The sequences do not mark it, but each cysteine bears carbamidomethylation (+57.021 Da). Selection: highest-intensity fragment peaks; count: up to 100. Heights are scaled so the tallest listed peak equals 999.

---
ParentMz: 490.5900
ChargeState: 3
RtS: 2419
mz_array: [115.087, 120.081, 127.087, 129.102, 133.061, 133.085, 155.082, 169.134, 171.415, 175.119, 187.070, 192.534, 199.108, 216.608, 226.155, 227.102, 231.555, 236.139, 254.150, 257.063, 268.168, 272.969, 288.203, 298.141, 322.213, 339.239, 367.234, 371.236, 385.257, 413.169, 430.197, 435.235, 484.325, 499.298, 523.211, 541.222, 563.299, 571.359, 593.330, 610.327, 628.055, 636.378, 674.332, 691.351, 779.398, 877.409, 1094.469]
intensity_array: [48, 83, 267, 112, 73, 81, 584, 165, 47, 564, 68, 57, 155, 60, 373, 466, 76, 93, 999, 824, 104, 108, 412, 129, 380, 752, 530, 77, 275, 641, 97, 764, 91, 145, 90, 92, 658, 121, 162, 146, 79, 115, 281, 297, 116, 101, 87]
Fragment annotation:
* 175.119 = y1 +R
* 288.203 = y2 +L
* 435.235 = y3 +M[Oxidation]
* 563.299 = y4 +Q
* 691.351 = y5 +Q
* 877.409 = y7 +AD
* 155.082 = b2 +GP
* 254.150 = b3 +V
* 367.234 = b4 +L
* 593.330 = b6 +PE
* 779.398 = b8 +AD
* 499.298 = y4-CH4SO
* 674.332 = y5-NH3
* 236.139 = b3-H2O
* 127.087 = a2
* 226.155 = a3
* 339.239 = a4
* 187.070 = int AD
* 199.108 = int PE-CO
* 227.102 = int PE
* 298.141 = int PEA
* 413.169 = int PEAD
* 541.222 = int PEADQ
Potential peptides:
* GPVLPEADQQM[Oxidation]LR (fairly high)
Calculated monoisotopic mass: 1468.7344 Da; Precursor error: +9.3 ppm; Bonds covered: 9 of 12; Protein: Autophagy-related protein 2 homolog B (ATG2B, Q96BY7); Location: 1398-1410; Organism: Homo sapiens; Order not shown by the fragments: G1-P2, P5-E6, A7-D8

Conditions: organism=Homo sapiens. The peptides result from digestion with trypsin. Peptides were fragmented with HCD.